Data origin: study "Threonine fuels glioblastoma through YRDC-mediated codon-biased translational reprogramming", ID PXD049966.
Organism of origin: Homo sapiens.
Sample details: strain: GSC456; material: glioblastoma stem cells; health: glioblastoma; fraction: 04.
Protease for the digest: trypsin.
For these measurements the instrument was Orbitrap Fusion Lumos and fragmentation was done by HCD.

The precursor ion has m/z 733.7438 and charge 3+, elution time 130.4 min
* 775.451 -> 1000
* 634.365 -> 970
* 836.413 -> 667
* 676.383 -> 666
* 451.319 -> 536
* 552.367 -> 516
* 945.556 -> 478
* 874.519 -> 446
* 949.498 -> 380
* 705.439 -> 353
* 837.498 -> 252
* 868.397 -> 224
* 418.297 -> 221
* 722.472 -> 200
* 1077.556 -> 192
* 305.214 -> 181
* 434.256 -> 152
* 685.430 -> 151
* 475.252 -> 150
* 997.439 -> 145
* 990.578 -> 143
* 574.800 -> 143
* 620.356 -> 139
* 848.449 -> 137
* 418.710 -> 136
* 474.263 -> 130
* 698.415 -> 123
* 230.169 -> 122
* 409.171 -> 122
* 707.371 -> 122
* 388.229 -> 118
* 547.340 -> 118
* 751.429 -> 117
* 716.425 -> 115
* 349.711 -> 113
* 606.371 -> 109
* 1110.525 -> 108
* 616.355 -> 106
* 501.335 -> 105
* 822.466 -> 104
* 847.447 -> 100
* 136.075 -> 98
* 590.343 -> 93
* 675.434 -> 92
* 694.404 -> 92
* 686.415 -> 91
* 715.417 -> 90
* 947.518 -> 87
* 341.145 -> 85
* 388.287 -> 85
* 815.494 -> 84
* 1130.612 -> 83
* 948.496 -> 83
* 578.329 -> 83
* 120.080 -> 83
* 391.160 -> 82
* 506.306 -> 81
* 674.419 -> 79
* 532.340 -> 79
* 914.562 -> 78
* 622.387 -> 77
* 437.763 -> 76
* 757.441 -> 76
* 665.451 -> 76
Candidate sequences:
1. [TMTpro]-LC[Carbamidomethyl]EELQATLDGLTK[TMTpro], 99%
Modified residues: a TMTpro tag on the N-terminus, carbamidomethylation on C2 and a TMTpro tag on K14; Calculated mass: 2198.2114 Da; Cleavages seen: 11 of 13; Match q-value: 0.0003; From protein: Cyclin-dependent kinase 2-interacting protein (CINP, Q9BW66); Residues: 91-104; Observed mass: 2198.210 Da; Order not fixed by the main ion series: A7-L9
Annotation: 451.319 -> y1+ +K[TMTpro]; 552.367 -> y2+ +T; 665.451 -> y3+ +L; 722.472 -> y4+ +G; 837.498 -> y5+ +D; 418.297 -> b1+ +[TMTpro]-L; 578.329 -> b2+ +C[Carbamidomethyl]; 707.371 -> b3+ +E; 836.413 -> b4+ +E; 949.498 -> b5+ +L; 1077.556 -> b6+ +Q; 705.439 -> y4-NH3+; 305.214 -> cleaved tag